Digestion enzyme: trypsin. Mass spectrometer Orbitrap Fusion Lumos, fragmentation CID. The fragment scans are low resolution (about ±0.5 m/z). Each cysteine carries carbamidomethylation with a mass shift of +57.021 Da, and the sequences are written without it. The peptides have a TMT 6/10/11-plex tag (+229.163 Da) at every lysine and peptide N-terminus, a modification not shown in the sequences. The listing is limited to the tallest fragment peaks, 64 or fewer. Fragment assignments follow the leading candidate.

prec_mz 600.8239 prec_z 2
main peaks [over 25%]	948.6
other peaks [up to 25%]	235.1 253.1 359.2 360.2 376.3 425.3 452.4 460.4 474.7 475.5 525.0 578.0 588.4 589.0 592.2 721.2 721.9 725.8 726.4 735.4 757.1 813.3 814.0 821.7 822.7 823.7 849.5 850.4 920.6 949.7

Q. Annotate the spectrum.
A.
253.1	y2+ +PH
588.4	b3+ +MLN
735.4	b4+ +F
849.5	b5+ +N
948.6	b6+ +V
235.1	y2-H2O+
920.6	a6+
592.2	precursor-H2O++
850.4	b5+ isotope
949.7	b6+ isotope

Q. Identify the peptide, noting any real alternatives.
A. MLNFNVPH (very likely)

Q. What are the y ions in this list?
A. y2.

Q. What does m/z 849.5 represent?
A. Peak at m/z 849.5, assigned b5+: the first 5 residues (MLNFN), charge 1+.

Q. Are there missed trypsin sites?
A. Zero missed sites.

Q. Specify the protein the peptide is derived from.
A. Sec1 family domain-containing protein 1 (SCFD1, Q8WVM8), residues 26 to 33.